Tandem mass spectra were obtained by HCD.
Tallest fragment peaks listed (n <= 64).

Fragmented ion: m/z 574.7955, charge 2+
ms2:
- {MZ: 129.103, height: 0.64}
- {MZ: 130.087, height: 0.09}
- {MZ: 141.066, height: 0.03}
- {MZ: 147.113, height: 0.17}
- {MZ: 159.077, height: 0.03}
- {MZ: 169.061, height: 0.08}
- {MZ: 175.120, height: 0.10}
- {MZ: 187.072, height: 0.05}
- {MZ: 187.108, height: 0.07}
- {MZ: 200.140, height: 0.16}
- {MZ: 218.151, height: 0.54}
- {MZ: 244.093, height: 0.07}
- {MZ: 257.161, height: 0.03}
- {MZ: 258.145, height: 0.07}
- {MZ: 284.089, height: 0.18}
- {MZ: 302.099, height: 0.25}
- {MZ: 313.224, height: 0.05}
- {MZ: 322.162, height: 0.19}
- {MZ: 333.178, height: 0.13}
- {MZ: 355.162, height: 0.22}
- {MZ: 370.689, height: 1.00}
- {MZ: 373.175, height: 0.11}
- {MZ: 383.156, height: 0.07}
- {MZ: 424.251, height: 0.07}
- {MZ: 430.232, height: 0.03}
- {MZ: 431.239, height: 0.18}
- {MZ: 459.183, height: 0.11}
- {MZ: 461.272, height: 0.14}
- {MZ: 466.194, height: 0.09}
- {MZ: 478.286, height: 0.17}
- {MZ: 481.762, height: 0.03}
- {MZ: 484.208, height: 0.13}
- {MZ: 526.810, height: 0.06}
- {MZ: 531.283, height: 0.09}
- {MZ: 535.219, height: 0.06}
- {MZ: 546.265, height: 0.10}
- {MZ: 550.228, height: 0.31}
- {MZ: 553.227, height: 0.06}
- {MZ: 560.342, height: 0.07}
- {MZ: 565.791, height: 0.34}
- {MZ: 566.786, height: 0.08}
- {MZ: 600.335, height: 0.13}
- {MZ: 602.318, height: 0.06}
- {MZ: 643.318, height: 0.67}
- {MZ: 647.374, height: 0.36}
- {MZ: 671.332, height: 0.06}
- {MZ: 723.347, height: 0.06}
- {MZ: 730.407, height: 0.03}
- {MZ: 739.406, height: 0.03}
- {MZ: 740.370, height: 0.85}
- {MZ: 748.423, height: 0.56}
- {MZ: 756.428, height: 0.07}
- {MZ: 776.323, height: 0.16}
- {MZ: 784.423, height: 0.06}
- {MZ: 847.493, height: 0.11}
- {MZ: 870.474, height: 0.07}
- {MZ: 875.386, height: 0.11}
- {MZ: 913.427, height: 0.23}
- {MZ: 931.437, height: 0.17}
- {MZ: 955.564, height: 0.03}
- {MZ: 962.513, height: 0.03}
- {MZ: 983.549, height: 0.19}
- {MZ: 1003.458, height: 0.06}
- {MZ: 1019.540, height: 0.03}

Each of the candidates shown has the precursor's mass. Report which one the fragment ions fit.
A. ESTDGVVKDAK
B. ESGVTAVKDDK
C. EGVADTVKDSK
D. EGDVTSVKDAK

Candidate D.

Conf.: 99%
Fragment assignments:
129.103,y1-H2O+
130.087,y1-NH3+
147.113,y1+
159.077,a2+
169.061,b2-H2O+
187.072,b2+
200.140,y2-H2O+
218.151,y2+
284.089,b3-H2O+
302.099,b3+
333.178,y3+
373.175,internal GDVT
383.156,b4-H2O+
424.251,y8++
430.232,internal SVKD
461.272,y4+
481.762,y9++
484.208,b5-H2O+
560.342,y5+
565.791,precursor-H2O++
647.374,y6+
730.407,y7-H2O+
748.423,y7+
847.493,y8+
913.427,b9-H2O+
931.437,b9+
962.513,y9+
1019.540,y10+